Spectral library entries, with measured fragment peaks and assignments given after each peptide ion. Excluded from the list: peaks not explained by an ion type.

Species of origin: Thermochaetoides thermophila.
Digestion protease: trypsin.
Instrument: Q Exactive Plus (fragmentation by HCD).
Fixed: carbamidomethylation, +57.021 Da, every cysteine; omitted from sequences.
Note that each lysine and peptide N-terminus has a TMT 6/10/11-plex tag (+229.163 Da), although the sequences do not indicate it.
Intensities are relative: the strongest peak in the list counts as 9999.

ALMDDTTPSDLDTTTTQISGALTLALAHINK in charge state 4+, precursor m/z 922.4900
185.09, 1482 (internal PS)
230.17, 1670 (tag ion)
282.11, 1593 (internal PSD-18)
300.12, 2154 (internal PSD)
376.27, 2673 (y1)
490.32, 1993 (y2)
528.23, 2612 (internal PSDLD)
603.40, 1758 (y3)
725.95, 1175 (y12^2+)
740.46, 3635 (y4)
769.47, 3535 (y13^2+)
775.38, 1919 (b5)
811.50, 2988 (y5)
826.01, 2719 (y14^2+)
876.43, 2253 (b6)
924.58, 2044 (y6)
940.56, 1269 (y16^2+)
949.49, 1141 (a7)
959.47, 1931 (b7-18)
977.48, 9999 (b7)
995.62, 2365 (y7)
1108.70, 1097 (y8)
1209.75, 1251 (y9)
1276.59, 1334 (b10)
P(correct): 99%

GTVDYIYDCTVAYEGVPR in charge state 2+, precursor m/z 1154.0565
136.07, 735 (Imm-Y)
175.12, 740 (y1)
230.17, 2491 (tag ion)
255.14, 2642 (y2-17)
272.17, 1722 (y2)
287.19, 1385 (b1)
360.24, 867 (a2)
388.24, 2706 (b2)
428.26, 3243 (y4)
459.31, 1083 (a3)
487.31, 1469 (b3)
602.33, 9999 (b4)
720.37, 688 (y6)
737.40, 642 (a5)
765.40, 3521 (b5)
791.40, 1029 (y7)
850.48, 680 (a6)
878.48, 3354 (b6)
890.47, 645 (y8)
1041.54, 1215 (b7)
1151.55, 2910 (y10)
1266.57, 651 (y11)
1417.64, 505 (b10)
1429.65, 1147 (y12)
1542.72, 533 (y13)
1543.72, 966 (y13 isotope)
1587.75, 445 (b12)
1588.76, 771 (b12 isotope)
1705.79, 690 (y14)
P(correct): 99%